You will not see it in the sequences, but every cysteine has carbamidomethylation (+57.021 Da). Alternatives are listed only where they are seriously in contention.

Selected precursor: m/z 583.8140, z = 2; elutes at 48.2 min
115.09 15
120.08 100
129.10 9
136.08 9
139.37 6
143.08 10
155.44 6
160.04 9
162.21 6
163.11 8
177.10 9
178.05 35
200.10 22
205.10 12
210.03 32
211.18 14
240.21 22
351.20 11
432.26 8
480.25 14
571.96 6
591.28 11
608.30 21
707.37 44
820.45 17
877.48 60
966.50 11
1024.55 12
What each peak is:
351.20 y3
480.25 y4
608.30 y5
707.37 y6
820.45 y7
877.48 y8
1024.55 y9
143.08 b2
129.10 y1-18
591.28 y5-17
115.09 a2
177.10 int FG-28
205.10 int FG
120.08 F immonium
Candidate: AAFGLVQEGFK - firm
Modified residues: none; Calculated monoisotopic mass: 1165.6132 Da; Share of listed intensity explained: 64%; Backbone bonds with an ion: 7 of 10; Observed mass: 1165.613 Da

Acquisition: Proteolysis was carried out with trypsin. These are HCD spectra acquired on Q Exactive.